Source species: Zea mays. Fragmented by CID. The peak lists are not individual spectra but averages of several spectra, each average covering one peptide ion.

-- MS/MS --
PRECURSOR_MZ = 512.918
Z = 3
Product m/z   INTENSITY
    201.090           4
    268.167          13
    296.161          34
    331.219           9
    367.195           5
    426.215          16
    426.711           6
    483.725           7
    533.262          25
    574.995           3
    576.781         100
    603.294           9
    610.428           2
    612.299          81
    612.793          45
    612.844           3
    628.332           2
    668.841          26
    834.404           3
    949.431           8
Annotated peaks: {"b(2)": 201.090, "b(3)-H2O": 296.161, "y(2)": 331.219, "y(7)^2+": 426.215, "y(7)^2+ isotope": 426.711, "y(8)^2+": 483.725, "y(9)^2+": 533.262, "y(10)^2+": 576.781, "y(11)-H2O^2+": 603.294, "y(11)^2+": 612.299, "y(11)^2+ isotope": 612.793, "y(12)^2+": 668.841, "y(7)-NH3": 834.404, "y(8)-NH3": 949.431}
Likeliest peptide: EAIASVDGYNADRR
Match probability: 99%
Mods: none; Theoretical neutral mass: 1535.7328 Da; Share of listed intensity explained: 93%; Bonds covered: 7 of 13; Order not fixed by the main ion series: E1-A2, G8-D12